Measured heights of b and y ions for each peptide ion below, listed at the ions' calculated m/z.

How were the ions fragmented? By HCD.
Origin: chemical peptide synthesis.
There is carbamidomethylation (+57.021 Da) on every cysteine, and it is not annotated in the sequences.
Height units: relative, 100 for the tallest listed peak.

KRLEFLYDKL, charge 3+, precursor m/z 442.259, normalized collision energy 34
132.1019	46.2 <y1>
260.1969	100.0 <y2>
264.1686	10.3 <b4++>
285.2033	15.4 <b2>
337.7029	28.2 <b5++>
375.2238	64.1 <y3>
394.2449	10.3 <b6++>
398.2874	7.7 <b3>
527.3300	92.4 <b4>
533.2900	7.7 <b8++>
538.2871	100.0 <y4>
651.3712	30.8 <y5>
674.3984	100.0 <b5>
787.4825	46.2 <b6>
798.4396	7.7 <y6>
950.5458	15.4 <b7>
1065.5728	28.2 <b8>

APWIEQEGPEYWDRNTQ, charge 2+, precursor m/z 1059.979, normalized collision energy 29
147.0764	4.0 <y1>
169.0972	22.0 <b2>
248.1241	2.0 <y2>
355.1765	75.0 <b3>
362.1670	2.0 <y3>
468.2605	26.0 <b4>
518.2681	23.0 <y4>
597.3031	30.0 <b5>
633.2951	23.0 <y5>
725.3617	20.0 <b6>
819.3744	25.0 <y6>
854.4043	24.0 <b7>
879.3995	3.0 <b14++>
911.4258	11.0 <b8>
936.4210	4.0 <b15++>
975.9345	6.0 <y15++>
982.4377	21.0 <y7>
986.9448	10.0 <b16++>
1024.4608	24.0 <y16++>
1111.4803	2.0 <y8>
1137.5211	5.0 <b10>
1208.5331	44.0 <y9>
1265.5546	100.0 <y10>
1300.5845	4.0 <b11>
1394.5972	48.0 <y11>
1486.6637	4.0 <b12>
1522.6558	43.0 <y12>
1601.6907	3.0 <b13>
1651.6984	64.0 <y13>
1764.7823	25.0 <y14>
1950.8617	12.0 <y15>

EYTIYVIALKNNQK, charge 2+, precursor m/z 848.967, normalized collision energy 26
147.1128	15.0 <y1>
275.1714	5.0 <y2>
293.1132	19.0 <b2>
389.2143	7.0 <y3>
394.1609	55.0 <b3>
503.2572	30.0 <y4>
507.2449	24.0 <b4>
514.3166	5.0 <y9++>
595.8482	28.0 <y10++>
631.3522	38.0 <y5>
652.3903	13.0 <y11++>
670.3083	21.0 <b5>
702.9141	49.0 <y12++>
744.4363	47.0 <y6>
769.3767	20.0 <b6>
775.9143	6.0 <b13++>
784.4457	15.0 <y13++>
815.4734	89.0 <y7>
882.4608	13.0 <b7>
928.5574	99.0 <y8>
953.4979	15.0 <b8>
1027.6259	82.0 <y9>
1066.5819	5.0 <b9>
1190.6892	100.0 <y10>
1303.7732	10.0 <y11>
1404.8209	8.0 <y12>
1422.7627	7.0 <b12>

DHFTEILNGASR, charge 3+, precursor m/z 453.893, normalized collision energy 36
127.0502	1.0 <b2++>
175.1190	27.0 <y1>
253.0931	93.0 <b2>
262.1510	20.0 <y2>
333.1881	10.0 <y3>
390.2096	53.0 <y4>
400.1616	53.0 <b3>
501.2092	22.0 <b4>
504.2525	100.0 <y5>
617.3365	19.0 <y6>
630.2518	53.0 <b5>
743.3359	16.0 <b6>
856.4199	2.0 <b7>

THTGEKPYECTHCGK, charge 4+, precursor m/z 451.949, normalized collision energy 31
147.1128	6.0 <y1>
204.1343	11.0 <y2>
239.1139	100.0 <b2>
251.1156	7.0 <y4++>
301.6394	3.0 <y5++>
340.1616	12.0 <b3>
364.1649	37.0 <y3>
376.1903	1.0 <b7++>
381.6547	9.0 <y6++>
384.4918	58.0 <y9+++>
397.1830	9.0 <b4>
427.1901	12.0 <y10+++>
446.1760	9.0 <y7++>
457.7220	2.0 <b8++>
481.2104	3.0 <b12+++>
489.2115	6.0 <y12+++>
501.2238	26.0 <y4>
522.2433	2.0 <b9++>
522.8940	28.0 <y13+++>
526.2256	22.0 <b5>
527.7077	35.0 <y8++>
553.5610	4.0 <b14+++>
568.5803	3.0 <y14+++>
576.2341	75.0 <y9++>
602.2715	18.0 <y5>
640.2816	9.0 <y10++>
654.3206	5.0 <b6>
704.8029	2.0 <y11++>
733.3136	8.0 <y12++>
762.3022	25.0 <y6>
783.8374	2.0 <y13++>
891.3447	24.0 <y7>
1054.4081	17.0 <y8>
1151.4608	10.0 <y9>

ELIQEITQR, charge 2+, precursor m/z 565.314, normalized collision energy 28
175.1190	13.0 <y1>
243.1339	100.0 <b2>
259.1583	2.0 <y4++>
303.1775	16.0 <y2>
356.2180	15.0 <b3>
387.7089	26.0 <y6++>
404.2252	71.0 <y3>
444.2509	42.0 <y7++>
484.2766	6.0 <b4>
500.7929	2.0 <y8++>
517.3093	46.0 <y4>
613.3192	5.0 <b5>
646.3519	73.0 <y5>
726.4033	1.0 <b6>
774.4105	92.0 <y6>
887.4945	36.0 <y7>

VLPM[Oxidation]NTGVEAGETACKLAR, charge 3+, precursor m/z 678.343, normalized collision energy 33
175.1190	51.5 <y1>
213.1598	39.4 <b2>
246.1561	21.2 <y2>
324.1865	15.1 <y5++>
359.2401	24.2 <y3>
359.7051	12.1 <y6++>
410.2289	51.5 <y7++>
487.3351	21.2 <y4>
503.2609	36.4 <y9++>
538.7795	54.5 <y10++>
603.3008	36.4 <y11++>
647.3657	54.5 <y5>
652.8350	6.1 <y12++>
672.3385	6.1 <b6>
681.3457	66.6 <y13++>
718.4028	63.6 <y6>
731.8696	39.4 <y14++>
788.8911	84.8 <y15++>
819.4506	87.9 <y7>
862.4088	36.4 <y16++>
910.9351	100.0 <y17++>
948.4931	27.3 <y8>
1005.5146	87.9 <y9>
1076.5518	57.5 <y10>
1205.5942	60.6 <y11>
1304.6627	6.1 <y12>
1361.6842	21.2 <y13>
1576.7748	6.1 <y15>

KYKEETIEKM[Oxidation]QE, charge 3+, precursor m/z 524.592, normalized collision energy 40
148.0604	100.0 <y1>
292.1656	56.4 <b2>
423.1544	43.6 <y3>
511.2637	20.5 <b8++>
551.2494	35.9 <y4>
678.3457	18.0 <b5>
680.2920	59.0 <y5>
779.3934	33.3 <b6>
793.3760	15.4 <y6>
892.4775	12.8 <b7>
1021.5201	15.4 <b8>

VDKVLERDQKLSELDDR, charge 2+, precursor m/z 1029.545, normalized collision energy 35
175.1190	64.0 <y1>
290.1459	91.0 <y2>
343.1976	6.0 <b3>
405.1729	4.0 <y3>
442.2660	8.0 <b4>
518.2569	13.0 <y4>
555.3501	2.0 <b5>
606.3408	1.0 <b10++>
647.2995	2.0 <y5>
684.3926	2.0 <b6>
687.8522	11.0 <y11++>
706.3988	2.0 <b12++>
734.3315	6.0 <y6>
808.9156	2.0 <y13++>
827.4622	1.0 <b14++>
840.4938	4.0 <b7>
847.4156	6.0 <y7>
884.9756	2.0 <b15++>
922.4973	100.0 <y15++>
942.4891	2.0 <b16++>
955.5208	17.0 <b8>
975.5106	4.0 <y8>
1103.5691	17.0 <y9>
1211.6743	3.0 <b10>
1218.5961	7.0 <y10>
1324.7583	3.0 <b11>
1540.8330	4.0 <b13>
1768.9440	15.0 <b15>
1883.9709	8.0 <b16>

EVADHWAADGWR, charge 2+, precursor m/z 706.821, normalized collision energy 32
175.1190	25.0 <y1>
229.1183	16.0 <b2>
300.1554	2.0 <b3>
361.1983	3.0 <y2>
415.1823	4.0 <b4>
418.2197	87.0 <y3>
499.7332	36.0 <y8++>
533.2466	13.0 <y4>
552.2413	25.0 <b5>
557.2466	14.0 <y9++>
592.7653	25.0 <y10++>
604.2838	31.0 <y5>
675.3209	93.0 <y6>
738.3206	11.0 <b6>
809.3577	8.0 <b7>
861.4002	100.0 <y7>
995.4218	8.0 <b9>
998.4591	27.0 <y8>
1052.4432	3.0 <b10>
1113.4861	14.0 <y9>
1184.5232	20.0 <y10>